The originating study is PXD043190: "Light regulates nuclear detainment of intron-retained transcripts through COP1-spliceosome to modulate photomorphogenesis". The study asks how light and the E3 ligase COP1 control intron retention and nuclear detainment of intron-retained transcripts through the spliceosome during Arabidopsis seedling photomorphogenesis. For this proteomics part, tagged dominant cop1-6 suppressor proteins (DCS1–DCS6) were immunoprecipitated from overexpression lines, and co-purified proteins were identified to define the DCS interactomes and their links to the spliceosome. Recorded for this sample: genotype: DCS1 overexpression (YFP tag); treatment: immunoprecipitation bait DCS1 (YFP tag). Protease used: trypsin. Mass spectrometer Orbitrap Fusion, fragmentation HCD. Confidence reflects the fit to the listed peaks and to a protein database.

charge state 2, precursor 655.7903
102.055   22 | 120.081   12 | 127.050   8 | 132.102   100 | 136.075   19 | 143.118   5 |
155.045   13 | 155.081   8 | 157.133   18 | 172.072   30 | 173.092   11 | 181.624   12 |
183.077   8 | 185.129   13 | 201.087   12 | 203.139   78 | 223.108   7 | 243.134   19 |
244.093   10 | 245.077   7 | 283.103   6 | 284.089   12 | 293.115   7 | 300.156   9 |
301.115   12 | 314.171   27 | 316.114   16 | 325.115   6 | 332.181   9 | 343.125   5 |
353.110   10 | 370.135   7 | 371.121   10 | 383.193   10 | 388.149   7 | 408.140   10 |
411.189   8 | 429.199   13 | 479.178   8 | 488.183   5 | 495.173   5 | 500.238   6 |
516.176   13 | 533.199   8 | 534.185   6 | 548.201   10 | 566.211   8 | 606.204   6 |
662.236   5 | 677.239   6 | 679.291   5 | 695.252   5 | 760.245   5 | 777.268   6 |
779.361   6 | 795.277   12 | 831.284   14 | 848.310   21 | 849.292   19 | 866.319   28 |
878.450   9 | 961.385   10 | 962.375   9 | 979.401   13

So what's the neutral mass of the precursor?
Take the m/z, subtract 1.00728, multiply what remains by 2, and you get 1309.566 Da.

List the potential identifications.
GNESYEDAIEAL
Estimated confidence: 0.99

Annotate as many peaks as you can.
- y(1), 132.102
- y(2), 203.139
- b(2), 172.072
- b(8), 866.319
- y(3)-H2O, 314.171
- imm E, 102.055
- b(8)-H2O, 848.310
- internal IE, 243.134
- b(8)-NH3, 849.292
- imm Y, 136.075
- internal EDA, 316.114
- y(2)-H2O, 185.129
- internal EDAI, 429.199
- b(2)-NH3, 155.045
- b(9), 979.401
- b(3)-NH3, 284.089
- internal EA, 201.087
- b(3), 301.115
- b(7), 795.277
- internal EA-CO, 173.092
- internal NE, 244.093
- b(4)-NH3, 371.121
- b(9)-H2O, 961.385
- internal YED, 408.140
- y(3), 332.181
- b(9)-NH3, 962.375
- internal DAI, 300.156
- internal EA-H2O, 183.077
- internal YEDA, 479.178
- b(5)-H2O, 533.199
- internal YE, 293.115
- b(4)-H2O, 370.135
- b(4), 388.149
- internal ED, 245.077
- b(5)-NH3, 534.185
- b(7)-H2O, 777.268
- b(3)-H2O, 283.103
- b(6)-H2O, 662.236
- internal SYED, 495.173